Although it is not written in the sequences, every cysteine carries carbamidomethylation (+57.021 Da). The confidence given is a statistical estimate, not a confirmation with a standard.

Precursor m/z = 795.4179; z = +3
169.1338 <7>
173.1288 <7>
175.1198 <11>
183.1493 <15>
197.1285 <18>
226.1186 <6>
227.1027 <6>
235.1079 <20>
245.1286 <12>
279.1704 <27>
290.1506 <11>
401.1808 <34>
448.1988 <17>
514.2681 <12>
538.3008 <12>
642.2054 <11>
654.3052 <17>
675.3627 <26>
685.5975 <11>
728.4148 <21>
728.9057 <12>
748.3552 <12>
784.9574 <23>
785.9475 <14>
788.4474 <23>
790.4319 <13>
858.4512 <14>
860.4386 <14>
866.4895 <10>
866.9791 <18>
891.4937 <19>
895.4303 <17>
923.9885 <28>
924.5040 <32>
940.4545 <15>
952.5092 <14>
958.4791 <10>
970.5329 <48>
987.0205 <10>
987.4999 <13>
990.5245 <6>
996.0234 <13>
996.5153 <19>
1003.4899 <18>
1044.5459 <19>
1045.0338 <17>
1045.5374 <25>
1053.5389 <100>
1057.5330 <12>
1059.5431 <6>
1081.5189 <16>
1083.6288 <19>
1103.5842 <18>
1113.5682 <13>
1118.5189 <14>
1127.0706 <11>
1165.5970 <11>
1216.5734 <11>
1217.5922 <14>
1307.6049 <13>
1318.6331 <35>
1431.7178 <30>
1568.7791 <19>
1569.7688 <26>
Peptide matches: {"KVFYHLTVDRPVIYDGSDFL": "99%"}
Modified residues: none; Monoisotopic mass: 2383.2212 Da; Cleavages seen: 12 of 19; Organism: Homo sapiens; Observed mass: 2383.232 Da; Residues the ladder does not order: K1-Y4, T7-D9, R10-V12
Fragment matches:
169.1338 <7> unknown
173.1288 <7> unknown
175.1198 <11> unknown
183.1493 <15> unknown
197.1285 <18> unknown
226.1186 <6> unknown
227.1027 <6> unknown
235.1079 <20> unknown
245.1286 <12> unknown
279.1704 <27> y2
290.1506 <11> unknown
401.1808 <34> unknown
448.1988 <17> internal-FYH
514.2681 <12> unknown
538.3008 <12> b4
642.2054 <11> unknown
654.3052 <17> unknown
675.3627 <26> b5
685.5975 <11> unknown
728.4148 <21> b12 2+
728.9057 <12> unknown
748.3552 <12> unknown
784.9574 <23> b13 2+
785.9475 <14> unknown
788.4474 <23> b6
790.4319 <13> unknown
858.4512 <14> unknown
860.4386 <14> unknown
866.4895 <10> b14 2+
866.9791 <18> unknown
891.4937 <19> unknown
895.4303 <17> unknown
923.9885 <28> b15 2+
924.5040 <32> unknown
940.4545 <15> unknown
952.5092 <14> b16 2+
958.4791 <10> unknown
970.5329 <48> unknown
987.0205 <10> b17-H2O 2+
987.4999 <13> b17-NH3 2+
990.5245 <6> unknown
996.0234 <13> b17 2+
996.5153 <19> unknown
1003.4899 <18> unknown
1044.5459 <19> b18-H2O 2+
1045.0338 <17> b18-NH3 2+
1045.5374 <25> b18-NH3 2+ M+1
1053.5389 <100> b18 2+
1057.5330 <12> unknown
1059.5431 <6> unknown
1081.5189 <16> unknown
1083.6288 <19> unknown
1103.5842 <18> b9
1113.5682 <13> unknown
1118.5189 <14> unknown
1127.0706 <11> b19 2+
1165.5970 <11> unknown
1216.5734 <11> unknown
1217.5922 <14> unknown
1307.6049 <13> unknown
1318.6331 <35> unknown
1431.7178 <30> unknown
1568.7791 <19> unknown
1569.7688 <26> unknown

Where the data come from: Sample species: Homo sapiens. The sample: strain: HEK293T; material: cells; treatment: paclitaxel (mitotic arrest); time: mitosis; medium: DMEM with 10% fetal bovine serum; extract: anti-FLAG immunoprecipitation, in-gel digest. Digest: trypsin. Acquisition: HCD on Q Exactive HF.